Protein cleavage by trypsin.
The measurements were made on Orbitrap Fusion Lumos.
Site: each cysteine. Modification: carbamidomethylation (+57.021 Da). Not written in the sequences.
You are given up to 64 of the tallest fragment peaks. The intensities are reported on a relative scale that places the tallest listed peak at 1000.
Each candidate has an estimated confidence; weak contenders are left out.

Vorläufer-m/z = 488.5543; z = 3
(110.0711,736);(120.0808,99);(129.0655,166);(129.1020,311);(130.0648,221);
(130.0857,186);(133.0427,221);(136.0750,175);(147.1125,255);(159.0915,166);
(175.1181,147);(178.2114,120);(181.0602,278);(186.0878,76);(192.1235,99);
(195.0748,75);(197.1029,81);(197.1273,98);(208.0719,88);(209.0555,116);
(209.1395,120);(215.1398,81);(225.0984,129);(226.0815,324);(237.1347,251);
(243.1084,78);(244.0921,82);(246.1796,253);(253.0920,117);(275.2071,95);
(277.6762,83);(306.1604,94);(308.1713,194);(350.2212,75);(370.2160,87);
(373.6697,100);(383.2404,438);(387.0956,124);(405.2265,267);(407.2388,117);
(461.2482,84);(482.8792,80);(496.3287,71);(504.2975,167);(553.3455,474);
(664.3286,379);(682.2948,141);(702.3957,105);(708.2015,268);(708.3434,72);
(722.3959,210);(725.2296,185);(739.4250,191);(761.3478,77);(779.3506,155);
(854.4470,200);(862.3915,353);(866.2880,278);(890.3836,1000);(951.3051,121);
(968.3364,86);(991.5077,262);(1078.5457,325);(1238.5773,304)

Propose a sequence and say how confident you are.
(-17.03)-QNCSHDWGIHVK
Confidence: 99%

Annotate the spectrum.
147.1125 y1 | 246.1796 y2 | 383.2404 y3 | 192.1235 y3++ | 496.3287 y4 | 553.3455 y5 | 739.4250 y6 | 370.2160 y6++ | 854.4470 y7 | 991.5077 y8 | 1078.5457 y9 | 1238.5773 y10 | 226.0815 b2 | 725.2296 b6 | 968.3364 b8 | 129.1020 y1-H2O | 130.0857 y1-NH3 | 722.3959 y6-NH3 | 208.0719 b2-H2O | 209.0555 b2-NH3 | 708.2015 b6-NH3 | 951.3051 b8-NH3 | 482.8792 parent-NH3+++ | 197.1029 internal SH-CO | 209.1395 internal HV-CO | 225.0984 internal SH | 237.1347 internal HV | 253.0920 internal HD | 308.1713 internal GIH | 350.2212 internal IHV | 407.2388 internal GIHV | 110.0711 immonium H | 133.0427 immonium C(cam) | 159.0915 immonium W

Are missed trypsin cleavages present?
No missed sites.

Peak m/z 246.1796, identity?
m/z 246.1796 is due to y2, that is, the last 2 residues (VK), charge 1+.